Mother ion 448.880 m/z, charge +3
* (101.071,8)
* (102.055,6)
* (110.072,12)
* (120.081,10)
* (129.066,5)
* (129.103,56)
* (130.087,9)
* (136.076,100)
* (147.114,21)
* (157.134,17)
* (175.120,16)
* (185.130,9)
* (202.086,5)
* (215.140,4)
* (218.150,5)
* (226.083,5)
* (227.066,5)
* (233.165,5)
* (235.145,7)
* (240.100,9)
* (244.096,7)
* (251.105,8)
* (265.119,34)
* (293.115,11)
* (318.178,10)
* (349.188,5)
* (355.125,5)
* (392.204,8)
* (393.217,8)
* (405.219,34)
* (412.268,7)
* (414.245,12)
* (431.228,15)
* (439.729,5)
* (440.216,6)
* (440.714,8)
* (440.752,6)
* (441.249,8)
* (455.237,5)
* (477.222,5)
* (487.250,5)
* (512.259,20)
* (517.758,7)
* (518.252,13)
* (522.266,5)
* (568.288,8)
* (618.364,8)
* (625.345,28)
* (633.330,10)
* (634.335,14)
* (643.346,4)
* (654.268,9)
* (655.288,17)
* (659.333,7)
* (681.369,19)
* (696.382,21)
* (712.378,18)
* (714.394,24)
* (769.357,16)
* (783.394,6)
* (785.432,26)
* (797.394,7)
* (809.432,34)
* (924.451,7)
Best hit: YEQDPSLGHGNK
Probability: 0.99
PTMs: none
Formula: C57H85N17O21
Calculated monoisotopic mass: 1343.6106 Da
Share of listed intensity explained: 52%
From protein: Organic solvent tolerance protein, putative (DVU_0954, Q72DH5)
Precursor neutral mass: 1343.618 Da
Assignments: 101.071 -> imm Q; 102.055 -> imm E; 110.072 -> imm H; 129.103 -> y_1-18; 130.087 -> y_1-17; 136.076 -> imm Y; 147.114 -> y_1; 244.096 -> internal-QD; 265.119 -> a_2; 293.115 -> b_2; 318.178 -> y_3; 405.219 -> y_8^2+; 455.237 -> y_4; 512.259 -> y_5; 517.758 -> y_10-18^2+; 518.252 -> y_10-17^2+; 625.345 -> y_6; 712.378 -> y_7; 809.432 -> y_8; 924.451 -> y_9

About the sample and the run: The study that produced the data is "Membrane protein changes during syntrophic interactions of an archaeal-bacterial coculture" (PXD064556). Species listed for the study: Nitratidesulfovibrio vulgaris str. Hildenborough and Methanococcus maripaludis S2. Recorded for this sample: material: whole cells; medium: CCMA medium, anaerobic, 37 °C; time: stationary phase. Peptides were generated by digestion with trypsin. Instrument and fragmentation method: Orbitrap Exploris 480, HCD.